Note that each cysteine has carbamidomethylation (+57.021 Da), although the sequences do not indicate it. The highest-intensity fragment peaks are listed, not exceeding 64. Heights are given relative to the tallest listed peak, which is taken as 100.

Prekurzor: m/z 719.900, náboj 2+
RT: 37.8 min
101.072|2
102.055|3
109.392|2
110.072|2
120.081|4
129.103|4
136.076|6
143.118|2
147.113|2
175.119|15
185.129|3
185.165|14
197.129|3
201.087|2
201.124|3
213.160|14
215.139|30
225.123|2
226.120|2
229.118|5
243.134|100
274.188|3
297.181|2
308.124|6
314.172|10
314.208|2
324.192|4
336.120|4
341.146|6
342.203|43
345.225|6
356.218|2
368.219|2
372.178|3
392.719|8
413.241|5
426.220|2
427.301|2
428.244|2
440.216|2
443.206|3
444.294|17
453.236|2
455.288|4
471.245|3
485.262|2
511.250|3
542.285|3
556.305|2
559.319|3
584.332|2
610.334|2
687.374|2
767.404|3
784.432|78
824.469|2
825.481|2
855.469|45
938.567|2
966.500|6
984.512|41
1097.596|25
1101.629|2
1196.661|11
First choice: LEVLEAPQDVAVR
Confidence: 0.99
Molecular formula: C63H107N17O21 | Matched intensity: 87% | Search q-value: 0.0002 | Precursor neutral mass: 1437.785 Da
Fragment ions:
101.072|2 = immonium Q
102.055|3 = immonium E
109.392|2 = none
110.072|2 = none
120.081|4 = none
129.103|4 = none
136.076|6 = none
143.118|2 = none
147.113|2 = none
175.119|15 = y1
185.129|3 = none
185.165|14 = int(VL-CO)
197.129|3 = none
201.087|2 = int(EA)
201.124|3 = int(EV-CO)
213.160|14 = int(VL)
215.139|30 = a2
225.123|2 = b2-H2O
226.120|2 = int(PQ)
229.118|5 = int(EV)
243.134|100 = b2
274.188|3 = y2
297.181|2 = none
308.124|6 = none
314.172|10 = int(LEA)
314.208|2 = a3
324.192|4 = b3-H2O
336.120|4 = none
341.146|6 = int(PQD)
342.203|43 = b3
345.225|6 = y3
356.218|2 = none
368.219|2 = none
372.178|3 = none
392.719|8 = y7²⁺
413.241|5 = int(VLEA)
426.220|2 = none
427.301|2 = none
428.244|2 = none
440.216|2 = int(PQDV)
443.206|3 = none
444.294|17 = y4
453.236|2 = none
455.288|4 = b4
471.245|3 = int(EVLE)
485.262|2 = none
511.250|3 = int(PQDVA)
542.285|3 = none
556.305|2 = none
559.319|3 = y5
584.332|2 = b5
610.334|2 = none
687.374|2 = y6
767.404|3 = y7-NH3
784.432|78 = y7
824.469|2 = none
825.481|2 = none
855.469|45 = y8
938.567|2 = none
966.500|6 = y9-H2O
984.512|41 = y9
1097.596|25 = y10
1101.629|2 = none
1196.661|11 = y11

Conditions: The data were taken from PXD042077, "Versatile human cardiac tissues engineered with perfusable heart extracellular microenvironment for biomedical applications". Species of origin: Sus scrofa domesticus. Decellularized porcine heart extracellular matrix (HEM) hydrogel, used as a scaffold for engineered human cardiac tissues, was profiled by bottom-up proteomics. The design tests reproducibility across production batches from one donor (A#1–A#3) and across different donor hearts (A, B, C). Porcine hearts decellularized and processed to ECM hydrogel; bottom-up proteomics digestion; LC-MS/MS on Q Exactive HF. Experimental condition: material: decellularized heart extracellular matrix hydrogel. Digestion enzyme: trypsin. Peptides were fragmented with HCD and the spectra were recorded on Q Exactive HF.